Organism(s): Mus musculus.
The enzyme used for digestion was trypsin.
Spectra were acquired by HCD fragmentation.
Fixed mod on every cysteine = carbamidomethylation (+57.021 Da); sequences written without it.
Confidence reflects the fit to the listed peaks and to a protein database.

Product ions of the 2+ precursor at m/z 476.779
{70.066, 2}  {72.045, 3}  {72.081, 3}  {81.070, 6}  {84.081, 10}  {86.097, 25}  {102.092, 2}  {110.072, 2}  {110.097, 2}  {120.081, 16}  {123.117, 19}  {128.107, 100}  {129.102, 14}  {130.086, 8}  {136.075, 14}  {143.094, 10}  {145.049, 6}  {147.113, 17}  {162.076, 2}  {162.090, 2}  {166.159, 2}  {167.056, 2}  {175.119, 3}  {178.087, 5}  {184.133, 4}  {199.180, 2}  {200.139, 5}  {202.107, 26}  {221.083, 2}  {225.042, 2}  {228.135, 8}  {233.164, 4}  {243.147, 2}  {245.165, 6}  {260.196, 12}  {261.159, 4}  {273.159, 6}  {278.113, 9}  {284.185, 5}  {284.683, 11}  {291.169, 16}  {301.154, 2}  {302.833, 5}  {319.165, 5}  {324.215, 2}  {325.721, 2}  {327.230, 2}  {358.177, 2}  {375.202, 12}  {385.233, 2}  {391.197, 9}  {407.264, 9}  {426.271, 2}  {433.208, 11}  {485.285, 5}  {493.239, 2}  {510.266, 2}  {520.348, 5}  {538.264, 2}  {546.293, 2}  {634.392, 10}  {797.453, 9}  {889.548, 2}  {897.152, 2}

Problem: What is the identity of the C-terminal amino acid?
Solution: K (lysine).

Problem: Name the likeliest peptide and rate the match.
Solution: [+42.0106]-LYNLFLK
Estimated confidence: good
Runners-up: none

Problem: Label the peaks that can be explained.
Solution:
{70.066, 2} [none]  {72.045, 3} [none]  {72.081, 3} [none]  {81.070, 6} [none]  {84.081, 10} [Imm-K-NH3]  {86.097, 25} [Imm-L/I]  {102.092, 2} [none]  {110.072, 2} [none]  {110.097, 2} [none]  {120.081, 16} [Imm-F]  {123.117, 19} [none]  {128.107, 100} [a1]  {129.102, 14} [y1-H2O]  {130.086, 8} [y1-NH3]  {136.075, 14} [Imm-Y]  {143.094, 10} [none]  {145.049, 6} [none]  {147.113, 17} [y1]  {162.076, 2} [none]  {162.090, 2} [none]  {166.159, 2} [none]  {167.056, 2} [none]  {175.119, 3} [none]  {178.087, 5} [none]  {184.133, 4} [none]  {199.180, 2} [none]  {200.139, 5} [internal NL-CO]  {202.107, 26} [none]  {221.083, 2} [none]  {225.042, 2} [none]  {228.135, 8} [internal NL]  {233.164, 4} [internal LF-CO]  {243.147, 2} [none]  {245.165, 6} [none]  {260.196, 12} [y2]  {261.159, 4} [internal LF]  {273.159, 6} [none]  {278.113, 9} [internal YN]  {284.185, 5} [none]  {284.683, 11} [none]  {291.169, 16} [a2]  {301.154, 2} [b2-H2O]  {302.833, 5} [none]  {319.165, 5} [b2]  {324.215, 2} [none]  {325.721, 2} [none]  {327.230, 2} [none]  {358.177, 2} [none]  {375.202, 12} [internal NLF]  {385.233, 2} [none]  {391.197, 9} [internal YNL]  {407.264, 9} [y3]  {426.271, 2} [none]  {433.208, 11} [b3]  {485.285, 5} [none]  {493.239, 2} [none]  {510.266, 2} [none]  {520.348, 5} [y4]  {538.264, 2} [internal YNLF]  {546.293, 2} [b4]  {634.392, 10} [y5]  {797.453, 9} [y6]  {889.548, 2} [none]  {897.152, 2} [none]

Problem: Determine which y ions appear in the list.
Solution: y1, y2, y3, y4, y5 and y6.

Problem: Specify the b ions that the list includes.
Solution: b2, b3 and b4.

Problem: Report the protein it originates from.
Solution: Succinate--CoA ligase [ADP-forming] subunit beta, mitochondrial (Sucla2, Q9Z2I9), residues 243 to 249.

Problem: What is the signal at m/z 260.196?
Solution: Peak at m/z 260.196, assigned y2: the last 2 residues (LK), charge 1+.